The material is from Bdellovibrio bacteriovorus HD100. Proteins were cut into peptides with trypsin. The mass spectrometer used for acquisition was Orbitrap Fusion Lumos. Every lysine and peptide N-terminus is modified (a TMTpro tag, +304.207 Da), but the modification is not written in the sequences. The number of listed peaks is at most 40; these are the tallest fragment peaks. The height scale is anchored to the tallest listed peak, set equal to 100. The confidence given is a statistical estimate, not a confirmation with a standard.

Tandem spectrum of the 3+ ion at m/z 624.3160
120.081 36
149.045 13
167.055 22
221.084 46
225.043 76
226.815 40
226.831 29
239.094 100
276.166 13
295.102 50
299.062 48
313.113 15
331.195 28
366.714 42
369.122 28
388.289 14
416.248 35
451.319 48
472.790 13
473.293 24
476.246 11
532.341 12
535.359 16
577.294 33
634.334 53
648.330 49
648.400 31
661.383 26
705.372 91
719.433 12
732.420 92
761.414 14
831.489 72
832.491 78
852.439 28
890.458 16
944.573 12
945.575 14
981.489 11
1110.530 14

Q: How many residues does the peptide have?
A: Length: 14 residues.

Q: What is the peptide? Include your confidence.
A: {"DVDAFEELATAETR": 0.99}

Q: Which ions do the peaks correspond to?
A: b4 = 705.372, b3 = 634.334, y6 = 648.330, immonium F = 120.081, y5 = 577.294, b5 = 852.439, y8 = 890.458, b7 = 1110.530, y7 = 761.414, y2 = 276.166, b6 = 981.489, y4 = 476.246

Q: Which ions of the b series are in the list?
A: b3, b4, b5, b6 and b7.

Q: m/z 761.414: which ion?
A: m/z 761.414 is y7: the last 7 residues (LATAETR), charge 1+.

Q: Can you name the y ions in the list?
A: y2, y4, y5, y6, y7 and y8.